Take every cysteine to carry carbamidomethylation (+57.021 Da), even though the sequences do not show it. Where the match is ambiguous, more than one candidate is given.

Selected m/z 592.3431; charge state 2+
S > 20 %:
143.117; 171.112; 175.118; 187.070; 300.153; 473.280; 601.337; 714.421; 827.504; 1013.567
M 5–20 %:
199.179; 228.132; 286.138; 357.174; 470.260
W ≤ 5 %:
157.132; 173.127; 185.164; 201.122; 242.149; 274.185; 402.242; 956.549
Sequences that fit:
#1 AVGELIQAQVR - confident, 99%
Modifications: none
Chemical formula: C51H90N16O16
Theoretical neutral mass: 1182.6721 Da
Bonds covered: 9 of 10
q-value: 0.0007
Neutral mass: 1182.672 Da
Residues whose order the peaks leave open: A1-V2
Peak labels:
  143.117 a2
  171.112 b2
  175.118 y1
  187.070 int(GE)
  228.132 b3
  242.149 int(IQ)
  274.185 y2
  286.138 int(VGE)
  300.153 int(GEL)
  357.174 b4
  402.242 y3
  470.260 b5
  473.280 y4
  601.337 y5
  714.421 y6
  827.504 y7
  956.549 y8
  1013.567 y9

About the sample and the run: Ancient dental calculus from individuals of the western Eurasian steppe, from the Eneolithic to the Late Bronze Age, was analysed by shotgun palaeoproteomics. The aim was to detect dietary milk proteins and their animal source, and to test whether dairying began at the start of the Early Bronze Age. Each run is one individual's calculus extract. Sample details: organism: Homo sapiens; material: dental calculus (ancient). Digestion protease: trypsin. MS used: Q Exactive HF.